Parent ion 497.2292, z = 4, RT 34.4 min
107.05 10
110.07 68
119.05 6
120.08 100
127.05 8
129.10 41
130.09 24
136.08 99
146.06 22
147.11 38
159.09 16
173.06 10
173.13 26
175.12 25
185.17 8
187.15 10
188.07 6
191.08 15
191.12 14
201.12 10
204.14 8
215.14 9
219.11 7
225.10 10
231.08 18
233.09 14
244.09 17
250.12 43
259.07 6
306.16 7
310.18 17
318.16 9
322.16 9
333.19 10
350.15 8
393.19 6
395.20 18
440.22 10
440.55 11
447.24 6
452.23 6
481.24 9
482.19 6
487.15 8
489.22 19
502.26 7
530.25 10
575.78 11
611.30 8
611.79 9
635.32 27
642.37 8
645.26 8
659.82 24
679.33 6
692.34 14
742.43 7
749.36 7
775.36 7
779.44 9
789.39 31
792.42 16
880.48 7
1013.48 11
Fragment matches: imm(F) = 120.08, imm(Y) = 136.08, imm(H) = 110.07, a2 = 250.12, y1-H2O = 129.10, y1 = 147.11, y7 = 789.39, y5 = 635.32, y1-NH3 = 130.09, y12^2 = 659.82, y7^2 = 395.20, GDA internal = 244.09, y2 = 310.18, AF-CO internal = 191.12, y6 = 692.34, y10^2 = 575.78, y9 = 1013.48, y12^3 iso1 = 440.55, PAHSH internal = 530.25, GD internal = 173.06, y12^3 = 440.22, y11^2 iso1 = 611.79, y5^2 = 318.16, y11^2 = 611.30, PAH internal = 306.16, AF internal = 219.11, PAHS internal = 393.19, y3 = 447.24
Peptide call: NYGDAFPAHSHPGSTHYK (very strong)
Mods: none | Chemical formula: C89H120N26O27 | Theoretical neutral mass: 1984.8816 Da | Explained intensity: 64% | Bonds covered: 10 of 17 | Source protein: Large ribosomal subunit protein uL2m (CAALFM_C300450CA, Q5A7P6) | Precursor neutral mass: 1984.888 Da | Order taken from the database: N1-F6, S10-H11, S14-T15

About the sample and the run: The specimen is from Candida albicans. Digestion was done with trypsin. Setup: LTQ Orbitrap Elite, HCD.